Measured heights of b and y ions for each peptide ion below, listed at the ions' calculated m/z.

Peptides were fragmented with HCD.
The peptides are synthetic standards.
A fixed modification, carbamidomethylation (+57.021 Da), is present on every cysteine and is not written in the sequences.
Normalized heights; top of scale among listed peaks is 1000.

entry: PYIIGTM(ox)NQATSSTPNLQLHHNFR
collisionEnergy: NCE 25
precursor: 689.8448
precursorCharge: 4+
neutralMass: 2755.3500
mzs: [175.119, 261.123, 374.207, 487.292, 551.281, 573.289, 638.339, 645.361, 688.863, 710.348, 732.379, 775.895, 792.396, 826.419, 861.937, 906.439, 1105.535]
intensities: [66, 351, 494, 331, 109, 158, 667, 121, 249, 114, 497, 773, 129, 1000, 686, 138, 77]
label: ["y1", "b2", "b3", "b4", "y14+++", "y4", "y10++", "b6", "y11++", "y5", "y12++", "y13++", "b7", "y14++", "y15++", "b8", "b10"]

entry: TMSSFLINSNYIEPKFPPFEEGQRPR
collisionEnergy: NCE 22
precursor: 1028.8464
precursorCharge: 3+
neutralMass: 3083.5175
mzs: [175.119, 233.095, 272.172, 307.180, 320.127, 371.701, 407.159, 554.228, 558.283, 606.810, 667.312, 680.344, 780.396, 792.918, 857.439, 913.981, 995.513, 1018.506, 1052.534, 1096.050, 1153.072, 1209.614, 1266.156, 1339.690, 1383.206, 1500.704, 1872.920]
intensities: [25, 172, 24, 70, 58, 72, 30, 72, 59, 1000, 138, 136, 104, 688, 67, 126, 158, 52, 85, 183, 797, 458, 291, 97, 66, 72, 72]
label: ["y1", "b2", "y2", "y5++", "b3", "y6++", "b4", "b5", "y9++", "y10++", "b6", "y11++", "b7", "y13++", "y14++", "y15++", "y16++", "y8", "y17++", "y18++", "y19++", "y20++", "y21++", "y22++", "y23++", "b13", "b16"]

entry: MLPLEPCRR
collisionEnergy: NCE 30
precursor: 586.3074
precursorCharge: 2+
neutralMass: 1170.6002
mzs: [175.119, 245.132, 294.655, 342.185, 359.177, 464.245, 520.787, 584.311, 588.303, 717.346, 830.430, 927.483, 997.496]
intensities: [105, 72, 108, 12, 14, 1000, 90, 11, 148, 13, 14, 127, 45]
label: ["y1", "b2", "y4++", "b3", "y5++", "y7++", "y8++", "b5", "y4", "y5", "y6", "y7", "b8"]

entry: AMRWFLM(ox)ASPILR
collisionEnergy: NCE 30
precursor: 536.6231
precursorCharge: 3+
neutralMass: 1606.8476
mzs: [175.119, 249.674, 288.203, 293.190, 346.671, 359.186, 401.287, 402.226, 403.213, 476.730, 498.340, 512.249, 545.265, 555.765, 585.372, 656.409, 692.334, 703.392, 768.913, 803.444, 805.418, 952.453, 1023.490, 1110.522]
intensities: [112, 173, 57, 38, 40, 46, 57, 44, 74, 148, 1000, 40, 34, 31, 296, 445, 276, 106, 36, 173, 294, 74, 35, 32]
label: ["y1", "y4++", "y2", "y5++", "b5++", "b3", "y3", "y7++", "b6++", "b7++", "y4", "b8++", "b4", "b9++", "y5", "y6", "b5", "y11++", "y12++", "y7", "b6", "b7", "b8", "b9"]

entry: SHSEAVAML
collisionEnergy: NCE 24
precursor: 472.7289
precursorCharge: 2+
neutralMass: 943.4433
mzs: [132.102, 225.098, 263.142, 306.143, 312.130, 334.180, 341.661, 407.182, 433.248, 441.173, 512.210, 611.278, 682.315, 813.356]
intensities: [256, 15, 246, 12, 6, 33, 95, 31, 5, 12, 68, 212, 1000, 363]
label: ["y1", "b2", "y2", "b6++", "b3", "y3", "b7++", "b8++", "y4", "b4", "b5", "b6", "b7", "b8"]

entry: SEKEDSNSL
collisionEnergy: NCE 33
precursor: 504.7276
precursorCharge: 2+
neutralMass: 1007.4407
mzs: [132.102, 217.082, 219.134, 589.246, 676.278, 792.373, 877.353]
intensities: [1000, 574, 853, 424, 331, 371, 271]
label: ["y1", "b2", "y2", "b5", "b6", "y7", "b8"]

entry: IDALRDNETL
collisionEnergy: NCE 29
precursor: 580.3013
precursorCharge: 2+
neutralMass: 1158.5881
mzs: [132.102, 229.118, 233.150, 300.155, 362.192, 399.709, 464.230, 466.246, 514.754, 523.759, 569.341, 684.367, 747.363, 798.410, 860.447, 927.453, 931.484, 1028.501, 1046.511]
intensities: [557, 863, 780, 281, 10, 34, 280, 12, 273, 7, 103, 69, 185, 175, 157, 1000, 583, 471, 528]
label: ["y1", "b2", "y2", "b3", "y3", "b7++", "b8++", "y8++", "b9++", "y9++", "b5", "b6", "y6", "b7", "y7", "b8", "y8", "b9", "y9"]

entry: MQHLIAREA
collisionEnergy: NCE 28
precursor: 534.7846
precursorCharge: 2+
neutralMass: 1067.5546
mzs: [219.098, 260.106, 375.199, 397.165, 405.235, 425.739, 446.236, 469.264, 490.261, 510.249, 559.320, 623.333, 672.404, 694.370, 809.463, 937.521]
intensities: [6, 143, 58, 364, 1000, 31, 257, 37, 34, 109, 667, 37, 696, 11, 696, 46]
label: ["y2", "b2", "y3", "b3", "y7++", "b7++", "y4", "y8++", "b8++", "b4", "y5", "b5", "y6", "b6", "y7", "y8"]

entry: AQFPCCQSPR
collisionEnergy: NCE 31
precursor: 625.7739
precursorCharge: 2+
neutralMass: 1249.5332
mzs: [175.119, 200.103, 272.172, 347.171, 404.165, 452.692, 487.262, 526.226, 647.293, 807.324, 904.376, 1051.445]
intensities: [30, 587, 23, 77, 28, 474, 26, 254, 91, 99, 1000, 362]
label: ["y1", "b2", "y2", "b3", "y6++", "y7++", "y4", "y8++", "y5", "y6", "y7", "y8"]

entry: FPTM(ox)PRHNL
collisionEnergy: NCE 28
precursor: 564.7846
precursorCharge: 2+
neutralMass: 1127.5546
mzs: [132.102, 245.128, 442.216, 442.724, 491.250, 493.212, 499.237, 636.358, 783.393, 884.441, 981.493]
intensities: [160, 118, 65, 114, 1000, 77, 169, 578, 112, 427, 107]
label: ["y1", "b2", "b7++", "y7++", "y8++", "b4", "b8++", "y5", "y6", "y7", "y8"]

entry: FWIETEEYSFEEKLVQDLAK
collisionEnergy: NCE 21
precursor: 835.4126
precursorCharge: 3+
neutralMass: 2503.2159
mzs: [147.113, 218.150, 331.234, 334.155, 447.239, 457.787, 522.308, 574.320, 576.282, 586.830, 660.364, 673.388, 677.329, 703.880, 785.412, 806.372, 849.933, 914.454, 916.425, 935.415, 964.978, 965.959, 1029.499, 1029.988, 1043.609, 1086.041, 1098.478, 1179.081]
intensities: [6, 7, 8, 638, 134, 4, 5, 6, 69, 9, 15, 9, 22, 22, 35, 14, 71, 93, 6, 8, 227, 115, 494, 472, 4, 1000, 4, 31]
label: ["y1", "y2", "y3", "b2", "b3", "y8++", "y9++", "y5", "b4", "y10++", "y11++", "y6", "b5", "y12++", "y13++", "b6", "y14++", "y15++", "b14++", "b7", "y16++", "b15++", "y17++", "b16++", "y9", "y18++", "b8", "y19++"]

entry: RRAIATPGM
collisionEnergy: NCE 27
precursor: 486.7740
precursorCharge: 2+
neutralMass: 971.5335
mzs: [150.058, 284.688, 304.133, 313.210, 335.211, 383.738, 384.247, 405.180, 412.248, 669.415]
intensities: [253, 40, 1000, 92, 387, 63, 51, 115, 192, 47]
label: ["y1", "b5++", "y3", "b2", "b6++", "b7++", "b3", "y4", "b8++", "b6"]

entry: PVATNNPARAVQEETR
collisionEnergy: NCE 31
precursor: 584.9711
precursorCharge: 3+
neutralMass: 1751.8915
mzs: [175.119, 197.128, 268.166, 276.167, 496.767, 534.252, 578.807, 635.829, 662.310, 692.850, 743.374, 778.892, 828.427]
intensities: [98, 158, 53, 54, 15, 23, 59, 47, 23, 58, 178, 1000, 338]
label: ["y1", "b2", "b3", "y2", "b10++", "y4", "y10++", "y11++", "y5", "y12++", "y13++", "y14++", "y15++"]